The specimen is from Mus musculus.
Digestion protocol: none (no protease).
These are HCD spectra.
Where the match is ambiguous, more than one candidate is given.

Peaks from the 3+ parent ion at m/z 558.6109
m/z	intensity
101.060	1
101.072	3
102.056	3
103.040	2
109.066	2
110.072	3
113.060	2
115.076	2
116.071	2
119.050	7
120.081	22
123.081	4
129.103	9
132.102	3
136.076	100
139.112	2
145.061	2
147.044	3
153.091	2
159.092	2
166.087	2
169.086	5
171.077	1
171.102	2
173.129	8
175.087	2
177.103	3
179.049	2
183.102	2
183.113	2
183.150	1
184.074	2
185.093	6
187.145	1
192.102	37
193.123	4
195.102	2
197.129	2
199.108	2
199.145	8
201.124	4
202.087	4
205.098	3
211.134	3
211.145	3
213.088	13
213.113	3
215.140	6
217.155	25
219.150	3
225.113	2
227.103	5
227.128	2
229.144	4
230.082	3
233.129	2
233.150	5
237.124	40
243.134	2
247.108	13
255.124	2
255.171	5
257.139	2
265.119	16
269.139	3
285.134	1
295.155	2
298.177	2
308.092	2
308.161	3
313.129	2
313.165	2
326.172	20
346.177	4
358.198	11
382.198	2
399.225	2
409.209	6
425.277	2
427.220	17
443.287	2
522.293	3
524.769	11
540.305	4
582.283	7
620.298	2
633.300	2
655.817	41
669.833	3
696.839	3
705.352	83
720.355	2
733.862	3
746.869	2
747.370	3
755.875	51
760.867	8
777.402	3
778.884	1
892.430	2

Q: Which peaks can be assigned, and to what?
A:
ion	m/z
imm(F)	120.081
imm(Y)	136.076
int TV-CO	173.129
int GF-CO	177.103
int TV-H2O	183.113
int TV	201.124
int GF	205.098
y(2)	237.124
b(2)-H2O	247.108
b(2)	265.119
b(3)-H2O	346.177
y(9)++	524.769
y(10)++	582.283
y(11)++	655.817
y(12)-NH3++	696.839
y(12)++	705.352
y(13)-H2O++	746.869
y(13)-H2O++ isotope	747.370
y(13)++	755.875
y(7)	777.402
y(8)	892.430

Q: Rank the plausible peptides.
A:
1) YTVFDRDNNRVGFA: very high

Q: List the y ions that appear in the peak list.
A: y2, y7, y8, y9, y10, y11, y12 and y13.

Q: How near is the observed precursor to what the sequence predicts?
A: Referenced to the computed m/z of 558.6059, the error is +9.0 ppm.

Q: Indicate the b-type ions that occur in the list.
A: b2.

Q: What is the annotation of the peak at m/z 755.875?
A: That's y(13)++ at m/z 755.875, in other words the last 13 residues (TVFDRDNNRVGFA), charge 2+.